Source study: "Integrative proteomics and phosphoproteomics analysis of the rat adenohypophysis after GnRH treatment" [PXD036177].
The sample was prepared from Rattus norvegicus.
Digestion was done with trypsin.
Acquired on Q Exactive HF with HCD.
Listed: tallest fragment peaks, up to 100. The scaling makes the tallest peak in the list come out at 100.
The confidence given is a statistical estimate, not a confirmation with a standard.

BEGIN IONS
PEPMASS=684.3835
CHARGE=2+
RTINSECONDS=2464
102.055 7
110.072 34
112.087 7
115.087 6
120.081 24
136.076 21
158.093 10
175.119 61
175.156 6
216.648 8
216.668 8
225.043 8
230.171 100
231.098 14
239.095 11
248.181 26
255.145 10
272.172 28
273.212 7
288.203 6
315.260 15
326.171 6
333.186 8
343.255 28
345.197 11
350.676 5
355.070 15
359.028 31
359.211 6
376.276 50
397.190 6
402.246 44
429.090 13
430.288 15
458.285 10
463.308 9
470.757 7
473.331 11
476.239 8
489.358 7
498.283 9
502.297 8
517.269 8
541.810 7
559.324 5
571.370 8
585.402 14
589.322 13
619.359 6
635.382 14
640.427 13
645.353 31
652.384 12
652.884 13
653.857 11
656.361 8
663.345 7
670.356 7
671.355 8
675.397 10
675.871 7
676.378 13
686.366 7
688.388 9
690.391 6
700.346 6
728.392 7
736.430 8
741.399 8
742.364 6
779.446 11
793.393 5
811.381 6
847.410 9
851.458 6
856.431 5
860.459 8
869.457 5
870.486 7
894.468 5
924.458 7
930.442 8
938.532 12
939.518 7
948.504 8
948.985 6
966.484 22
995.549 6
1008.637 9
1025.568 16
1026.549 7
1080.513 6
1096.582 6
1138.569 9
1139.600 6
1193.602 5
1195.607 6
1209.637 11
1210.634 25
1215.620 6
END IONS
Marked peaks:
| m/z | ion |
|---|---|
| 175.119 | y1 +R |
| 272.172 | y2 +P |
| 779.446 | y7 |
| 345.197 | b1 +(+229.16)-D |
| 476.239 | b2 +M |
| 589.322 | b3 +L |
| 870.486 | b6 +PIA |
| 1096.582 | b8 +PE |
| 158.093 | y1-NH3 |
| 255.145 | y2-NH3 |
| 333.186 | y6-NH3²⁺ |
| 675.871 | precursor-NH3²⁺ |
| 102.055 | immonium E |
| 112.087 | immonium R-NH3 |
| 230.171 | tag ion |
Shortlist:
1. (+229.16)-DMLPIAPEPR: very likely
Elemental formula: C58[13C]4H103N14[15N]O17S
Monoisotopic mass: 1366.7482 Da
Precursor mass error: +3.1 ppm
Cleavages seen: 6 of 9
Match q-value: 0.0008
Protein: Phosphatidylinositol-3,5-bisphosphate 3-phosphatase MTMR3 (Mtmr3, Q5PQT2)
Residues: 873-882
Taxon: Rattus norvegicus
Order not shown by the fragments: P4-A6, P7-E8
Looks chimeric with: (+229.16)-LSPIPEEVVR (2+), giving b2 430.288, y4 502.297, b4 640.427, y6 728.392, y8 938.532, y9 1025.568